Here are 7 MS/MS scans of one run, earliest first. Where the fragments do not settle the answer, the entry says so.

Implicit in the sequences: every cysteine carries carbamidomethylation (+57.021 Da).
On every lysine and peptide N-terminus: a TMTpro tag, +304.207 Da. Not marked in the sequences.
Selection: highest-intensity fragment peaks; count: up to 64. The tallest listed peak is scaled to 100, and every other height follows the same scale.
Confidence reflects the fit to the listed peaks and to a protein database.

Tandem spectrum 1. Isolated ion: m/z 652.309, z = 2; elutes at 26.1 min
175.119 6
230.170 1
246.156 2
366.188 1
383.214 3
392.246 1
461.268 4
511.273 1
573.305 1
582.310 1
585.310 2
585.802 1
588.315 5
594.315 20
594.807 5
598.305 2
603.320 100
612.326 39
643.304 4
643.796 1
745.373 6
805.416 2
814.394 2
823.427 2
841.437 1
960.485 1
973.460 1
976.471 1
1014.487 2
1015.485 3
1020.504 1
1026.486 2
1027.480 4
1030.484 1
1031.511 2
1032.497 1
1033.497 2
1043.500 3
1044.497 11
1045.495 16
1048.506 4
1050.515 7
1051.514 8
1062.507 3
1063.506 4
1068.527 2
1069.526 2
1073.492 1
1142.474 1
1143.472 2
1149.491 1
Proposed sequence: SS(ph)FSQHAR (95%)
PTMs: phosphorylation on S2; Monoisotopic mass: 1302.6043 Da; Species: Homo sapiens; Residues the ladder does not order: none
Fragment matches:
175.119 6 y1
230.170 1 n/a
246.156 2 y2
366.188 1 y3-NH3
383.214 3 y3
392.246 1 b1
461.268 4 b2-H3PO4
511.273 1 y4
573.305 1 n/a
582.310 1 n/a
585.310 2 n/a
585.802 1 n/a
588.315 5 n/a
594.315 20 n/a
594.807 5 n/a
598.305 2 y5
603.320 100 precursor-H3PO4^2+
612.326 39 n/a
643.304 4 precursor-H2O^2+
643.796 1 precursor-NH3^2+
745.373 6 y6
805.416 2 n/a
814.394 2 y7-H3PO4
823.427 2 b5-H3PO4
841.437 1 n/a
960.485 1 b6-H3PO4
973.460 1 n/a
976.471 1 n/a
1014.487 2 n/a
1015.485 3 n/a
1020.504 1 n/a
1026.486 2 n/a
1027.480 4 n/a
1030.484 1 n/a
1031.511 2 n/a
1032.497 1 n/a
1033.497 2 n/a
1043.500 3 n/a
1044.497 11 n/a
1045.495 16 n/a
1048.506 4 n/a
1050.515 7 n/a
1051.514 8 n/a
1062.507 3 n/a
1063.506 4 n/a
1068.527 2 n/a
1069.526 2 n/a
1073.492 1 n/a
1142.474 1 n/a
1143.472 2 n/a
1149.491 1 n/a

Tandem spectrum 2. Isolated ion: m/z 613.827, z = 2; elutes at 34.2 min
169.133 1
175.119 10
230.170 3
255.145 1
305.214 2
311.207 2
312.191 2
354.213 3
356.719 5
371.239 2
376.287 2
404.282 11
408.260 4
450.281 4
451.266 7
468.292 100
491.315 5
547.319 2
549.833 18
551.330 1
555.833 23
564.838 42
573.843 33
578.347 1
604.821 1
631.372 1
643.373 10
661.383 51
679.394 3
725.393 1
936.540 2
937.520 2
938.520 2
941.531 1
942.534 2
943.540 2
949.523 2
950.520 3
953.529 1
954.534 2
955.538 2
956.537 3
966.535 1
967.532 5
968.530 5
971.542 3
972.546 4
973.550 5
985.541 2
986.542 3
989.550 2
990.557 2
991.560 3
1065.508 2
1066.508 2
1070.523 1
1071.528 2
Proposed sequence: VSST(ph)PPVR (99%)
PTMs: phosphorylation on T4; Monoisotopic mass: 1225.6392 Da; Species: Homo sapiens; Residues the ladder does not order: P6-V7
Fragment matches:
169.133 1 n/a
175.119 10 y1
230.170 3 n/a
255.145 1 n/a
305.214 2 whole tag
311.207 2 n/a
312.191 2 n/a
354.213 3 y3-NH3
356.719 5 n/a
371.239 2 y3
376.287 2 a1
404.282 11 b1
408.260 4 n/a
450.281 4 y4-H2O
451.266 7 y4-NH3
468.292 100 y4
491.315 5 b2
547.319 2 n/a
549.833 18 n/a
551.330 1 y5-H3PO4
555.833 23 n/a
564.838 42 precursor-H3PO4^2+
573.843 33 n/a
578.347 1 b3
604.821 1 precursor-H2O^2+
631.372 1 n/a
643.373 10 n/a
661.383 51 b4-H3PO4
679.394 3 n/a
725.393 1 y7-H3PO4
936.540 2 n/a
937.520 2 n/a
938.520 2 n/a
941.531 1 n/a
942.534 2 n/a
943.540 2 n/a
949.523 2 n/a
950.520 3 n/a
953.529 1 n/a
954.534 2 n/a
955.538 2 n/a
956.537 3 n/a
966.535 1 n/a
967.532 5 n/a
968.530 5 n/a
971.542 3 n/a
972.546 4 n/a
973.550 5 n/a
985.541 2 n/a
986.542 3 n/a
989.550 2 n/a
990.557 2 n/a
991.560 3 n/a
1065.508 2 n/a
1066.508 2 n/a
1070.523 1 n/a
1071.528 2 n/a

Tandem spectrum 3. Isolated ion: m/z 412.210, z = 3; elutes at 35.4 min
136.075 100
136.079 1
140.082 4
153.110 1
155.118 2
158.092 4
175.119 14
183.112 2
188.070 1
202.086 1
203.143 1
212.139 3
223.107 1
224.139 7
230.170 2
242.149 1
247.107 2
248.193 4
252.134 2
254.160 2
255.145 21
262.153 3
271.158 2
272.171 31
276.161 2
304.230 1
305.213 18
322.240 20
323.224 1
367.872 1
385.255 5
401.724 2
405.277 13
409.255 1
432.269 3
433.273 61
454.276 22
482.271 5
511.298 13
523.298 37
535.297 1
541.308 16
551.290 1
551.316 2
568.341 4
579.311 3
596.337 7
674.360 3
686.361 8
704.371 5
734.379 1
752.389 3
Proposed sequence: QYSS(ph)LPR (85%); alternatively QYS(ph)SLPR (10%)
Positional isomers that this scan does not fully resolve.
PTMs: phosphorylation on S4; Monoisotopic mass: 1233.6079 Da; Species: Homo sapiens; Residues the ladder does not order: S3-S4
Fragment matches (best match):
136.075 100 imm. Y
136.079 1 n/a
140.082 4 n/a
153.110 1 n/a
155.118 2 n/a
158.092 4 y1-NH3
175.119 14 y1
183.112 2 n/a
188.070 1 n/a
202.086 1 n/a
203.143 1 n/a
212.139 3 n/a
223.107 1 n/a
224.139 7 n/a
230.170 2 n/a
242.149 1 n/a
247.107 2 n/a
248.193 4 n/a
252.134 2 n/a
254.160 2 y2-H2O
255.145 21 y2-NH3
262.153 3 n/a
271.158 2 y5-H3PO4^2+
272.171 31 y2
276.161 2 n/a
304.230 1 n/a
305.213 18 whole tag
322.240 20 n/a
323.224 1 n/a
367.872 1 n/a
385.255 5 y3
401.724 2 n/a
405.277 13 a1
409.255 1 n/a
432.269 3 n/a
433.273 61 b1
454.276 22 y4-H3PO4
482.271 5 n/a
511.298 13 n/a
523.298 37 n/a
535.297 1 n/a
541.308 16 y5-H3PO4
551.290 1 n/a
551.316 2 n/a
568.341 4 a2
579.311 3 b2-NH3
596.337 7 b2
674.360 3 n/a
686.361 8 n/a
704.371 5 y6-H3PO4
734.379 1 n/a
752.389 3 b4-H3PO4

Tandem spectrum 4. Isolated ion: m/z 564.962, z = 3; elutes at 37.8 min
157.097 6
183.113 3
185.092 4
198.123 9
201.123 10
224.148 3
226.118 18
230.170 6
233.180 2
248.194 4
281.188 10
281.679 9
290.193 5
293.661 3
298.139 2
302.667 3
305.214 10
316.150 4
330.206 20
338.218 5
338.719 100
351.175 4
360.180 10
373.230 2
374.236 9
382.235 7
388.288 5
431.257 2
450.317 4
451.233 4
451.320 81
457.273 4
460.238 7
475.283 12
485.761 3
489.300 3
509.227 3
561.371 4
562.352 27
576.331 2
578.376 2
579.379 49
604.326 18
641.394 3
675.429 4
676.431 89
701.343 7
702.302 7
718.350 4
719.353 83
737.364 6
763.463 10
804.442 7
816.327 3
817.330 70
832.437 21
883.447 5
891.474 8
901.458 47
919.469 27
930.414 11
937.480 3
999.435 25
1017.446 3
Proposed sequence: S(ph)TEDLSPQK (70%); alternatively ST(ph)EDLSPQK (25%)
Positional isomers that this scan does not fully resolve.
Species: Homo sapiens
Fragment matches (best match):
157.097 6 int. SP-CO
183.113 3 int. LS-H2O
185.092 4 int. SP
198.123 9 int. PQ-CO
201.123 10 int. LS
224.148 3 n/a
226.118 18 int. PQ
230.170 6 n/a
233.180 2 n/a
248.194 4 n/a
281.188 10 n/a
281.679 9 y2-NH3^2+
290.193 5 y2^2+
293.661 3 n/a
298.139 2 int. DLS-H2O
302.667 3 n/a
305.214 10 whole tag
316.150 4 int. DLS
330.206 20 y3-NH3^2+
338.218 5 n/a
338.719 100 y3^2+
351.175 4 n/a
360.180 10 n/a
373.230 2 y4-H2O^2+
374.236 9 n/a
382.235 7 y4^2+
388.288 5 n/a
431.257 2 n/a
450.317 4 n/a
451.233 4 n/a
451.320 81 y1
457.273 4 n/a
460.238 7 n/a
475.283 12 b2-H3PO4
485.761 3 n/a
489.300 3 n/a
509.227 3 n/a
561.371 4 y2-H2O
562.352 27 y2-NH3
576.331 2 n/a
578.376 2 n/a
579.379 49 y2
604.326 18 b3-H3PO4
641.394 3 n/a
675.429 4 n/a
676.431 89 y3
701.343 7 n/a
702.302 7 b3
718.350 4 n/a
719.353 83 b4-H3PO4
737.364 6 n/a
763.463 10 y4
804.442 7 n/a
816.327 3 n/a
817.330 70 b4
832.437 21 b5-H3PO4
883.447 5 n/a
891.474 8 n/a
901.458 47 n/a
919.469 27 b6-H3PO4
930.414 11 b5
937.480 3 n/a
999.435 25 b6-H2O
1017.446 3 b6

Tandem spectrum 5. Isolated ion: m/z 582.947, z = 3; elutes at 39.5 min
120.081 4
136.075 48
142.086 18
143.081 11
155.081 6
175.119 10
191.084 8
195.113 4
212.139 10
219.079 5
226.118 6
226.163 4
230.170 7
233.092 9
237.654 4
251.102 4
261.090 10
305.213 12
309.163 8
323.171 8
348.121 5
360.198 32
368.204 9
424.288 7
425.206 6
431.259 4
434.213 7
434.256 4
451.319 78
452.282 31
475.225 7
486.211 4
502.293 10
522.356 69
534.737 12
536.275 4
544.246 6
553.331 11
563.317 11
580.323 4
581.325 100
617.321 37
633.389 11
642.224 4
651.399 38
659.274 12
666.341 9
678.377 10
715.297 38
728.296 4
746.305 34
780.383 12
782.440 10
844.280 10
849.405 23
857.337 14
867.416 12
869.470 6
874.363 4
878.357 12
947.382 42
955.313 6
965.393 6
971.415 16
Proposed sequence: GS(ph)ADYSMEAK (99%)
PTMs: phosphorylation on S2; Monoisotopic mass: 1745.8192 Da; Species: Homo sapiens; Residues the ladder does not order: G1-D4
Fragment matches:
120.081 4 n/a
136.075 48 imm. Y
142.086 18 n/a
143.081 11 n/a
155.081 6 n/a
175.119 10 n/a
191.084 8 int. SM-CO
195.113 4 n/a
212.139 10 n/a
219.079 5 int. SM
226.118 6 n/a
226.163 4 y1^2+
230.170 7 n/a
233.092 9 int. YS-H2O
237.654 4 n/a
251.102 4 int. YS
261.090 10 int. ME
305.213 12 whole tag
309.163 8 n/a
323.171 8 n/a
348.121 5 int. SME
360.198 32 n/a
368.204 9 n/a
424.288 7 n/a
425.206 6 n/a
431.259 4 b2-H3PO4
434.213 7 n/a
434.256 4 n/a
451.319 78 y1
452.282 31 n/a
475.225 7 n/a
486.211 4 n/a
502.293 10 b3-H3PO4
522.356 69 y2
534.737 12 n/a
536.275 4 n/a
544.246 6 n/a
553.331 11 n/a
563.317 11 n/a
580.323 4 n/a
581.325 100 n/a
617.321 37 b4-H3PO4
633.389 11 y3-H2O
642.224 4 n/a
651.399 38 y3
659.274 12 n/a
666.341 9 n/a
678.377 10 n/a
715.297 38 b4
728.296 4 n/a
746.305 34 n/a
780.383 12 b5-H3PO4
782.440 10 y4
844.280 10 n/a
849.405 23 n/a
857.337 14 n/a
867.416 12 b6-H3PO4
869.470 6 y5
874.363 4 n/a
878.357 12 b5
947.382 42 b6-H2O
955.313 6 n/a
965.393 6 b6
971.415 16 n/a

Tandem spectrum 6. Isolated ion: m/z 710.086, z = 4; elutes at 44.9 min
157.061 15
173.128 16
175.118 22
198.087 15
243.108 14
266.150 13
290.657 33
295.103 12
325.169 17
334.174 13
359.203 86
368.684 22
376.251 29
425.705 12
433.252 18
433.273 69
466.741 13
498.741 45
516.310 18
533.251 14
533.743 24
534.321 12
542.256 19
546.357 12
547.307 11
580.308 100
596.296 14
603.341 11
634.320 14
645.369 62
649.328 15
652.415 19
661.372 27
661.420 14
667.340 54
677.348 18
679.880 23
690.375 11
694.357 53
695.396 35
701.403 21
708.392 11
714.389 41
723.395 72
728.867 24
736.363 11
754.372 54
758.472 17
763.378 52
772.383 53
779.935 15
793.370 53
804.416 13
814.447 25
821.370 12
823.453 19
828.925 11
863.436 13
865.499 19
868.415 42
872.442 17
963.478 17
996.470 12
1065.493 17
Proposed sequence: AGM(ox)SSNQSISS(ph)PVLDAVPRT(ph)PSR (95%)
PTMs: oxidation on M3, phosphorylation on S11 and phosphorylation on T20; Monoisotopic mass: 2836.3152 Da; Species: Homo sapiens; Residues the ladder does not order: S8-I9, S10-S11, P12-V13, L14-D15, A16-V17, P18-T20, P21-S22
Fragment matches:
157.061 15 n/a
173.128 16 n/a
175.118 22 y1
198.087 15 n/a
243.108 14 int. NQ
266.150 13 n/a
290.657 33 n/a
295.103 12 n/a
325.169 17 n/a
334.174 13 n/a
359.203 86 y3
368.684 22 n/a
376.251 29 b1
425.705 12 n/a
433.252 18 y8-H3PO4^2+
433.273 69 b2
466.741 13 n/a
498.741 45 n/a
516.310 18 b3-CH4SO
533.251 14 n/a
533.743 24 n/a
534.321 12 n/a
542.256 19 n/a
546.357 12 n/a
547.307 11 y10-H3PO4^2+
580.308 100 b3
596.296 14 y10^2+
603.341 11 b4-CH4SO
634.320 14 n/a
645.369 62 y12-H3PO4^2+
649.328 15 b4-H2O
652.415 19 n/a
661.372 27 n/a
661.420 14 n/a
667.340 54 b4
677.348 18 n/a
679.880 23 n/a
690.375 11 b5-CH4SO
694.357 53 y12^2+
695.396 35 y6-H3PO4
701.403 21 n/a
708.392 11 n/a
714.389 41 n/a
723.395 72 n/a
728.867 24 y13-H3PO4^2+
736.363 11 b5-H2O
754.372 54 b5
758.472 17 n/a
763.378 52 n/a
772.383 53 y14-H3PO4^2+
779.935 15 n/a
793.370 53 y6
804.416 13 b6-CH4SO
814.447 25 n/a
821.370 12 y14^2+
823.453 19 n/a
828.925 11 y15-H3PO4^2+
863.436 13 n/a
865.499 19 y8-H3PO4
868.415 42 b6
872.442 17 y16-H3PO4^2+
963.478 17 y8
996.470 12 b7
1065.493 17 b8-H2O

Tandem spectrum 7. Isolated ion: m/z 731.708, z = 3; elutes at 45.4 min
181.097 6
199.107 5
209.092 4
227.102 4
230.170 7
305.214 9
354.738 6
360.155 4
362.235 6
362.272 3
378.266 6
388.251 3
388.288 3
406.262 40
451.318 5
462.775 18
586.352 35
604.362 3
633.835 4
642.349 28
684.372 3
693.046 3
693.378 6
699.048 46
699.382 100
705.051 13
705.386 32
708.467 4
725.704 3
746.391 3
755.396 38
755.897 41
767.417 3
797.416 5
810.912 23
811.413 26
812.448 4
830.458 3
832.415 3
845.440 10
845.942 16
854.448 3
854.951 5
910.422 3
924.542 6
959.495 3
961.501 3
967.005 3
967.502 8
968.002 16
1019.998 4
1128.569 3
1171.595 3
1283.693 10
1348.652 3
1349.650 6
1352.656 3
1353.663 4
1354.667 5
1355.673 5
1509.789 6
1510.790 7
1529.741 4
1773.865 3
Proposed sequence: TPT(ph)PEPFDSETRK (99%)
PTMs: phosphorylation on T3; Monoisotopic mass: 2192.1012 Da; Species: Homo sapiens; Residues the ladder does not order: P2-T3, P4-E5, P6-D8, S9-E10, T11-R12
Fragment matches:
181.097 6 n/a
199.107 5 n/a
209.092 4 n/a
227.102 4 n/a
230.170 7 n/a
305.214 9 whole tag
354.738 6 y3^2+
360.155 4 int. PFD
362.235 6 n/a
362.272 3 n/a
378.266 6 a1
388.251 3 n/a
388.288 3 n/a
406.262 40 b1
451.318 5 y1
462.775 18 y5^2+
586.352 35 b3-H3PO4
604.362 3 n/a
633.835 4 y8-NH3^2+
642.349 28 y8^2+
684.372 3 n/a
693.046 3 n/a
693.378 6 n/a
699.048 46 precursor-H3PO4^3+
699.382 100 precursor-H3PO4^3+ 13C
705.051 13 n/a
705.386 32 n/a
708.467 4 y3
725.704 3 precursor-H2O^3+
746.391 3 y10-H2O^2+
755.396 38 y10^2+
755.897 41 y10^2+ 13C
767.417 3 n/a
797.416 5 n/a
810.912 23 n/a
811.413 26 n/a
812.448 4 b5-H3PO4
830.458 3 n/a
832.415 3 n/a
845.440 10 y12-H3PO4^2+
845.942 16 y12-H3PO4^2+ 13C
854.448 3 n/a
854.951 5 n/a
910.422 3 b5
924.542 6 y5
959.495 3 n/a
961.501 3 n/a
967.005 3 n/a
967.502 8 n/a
968.002 16 n/a
1019.998 4 n/a
1128.569 3 n/a
1171.595 3 b8-H3PO4
1283.693 10 y8
1348.652 3 n/a
1349.650 6 n/a
1352.656 3 n/a
1353.663 4 n/a
1354.667 5 n/a
1355.673 5 n/a
1509.789 6 y10
1510.790 7 y10 13C
1529.741 4 n/a
1773.865 3 n/a

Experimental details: The biological source of the sample is Homo sapiens. SDS lysis, reduction/alkylation, methanol/chloroform precipitation, Lys-C/trypsin digestion, Fe-NTA phosphopeptide enrichment, TMTpro 18plex labelling, high-pH reversed-phase fractionation into 24 fractions, LC-MS/MS on Orbitrap Ascend. Conditions of this sample: run type: fraction series; extract: Fe-NTA phosphopeptide enrichment; fraction: 23. The proteins underwent trypsin digestion. Spectra were recorded on Orbitrap Ascend using HCD fragmentation.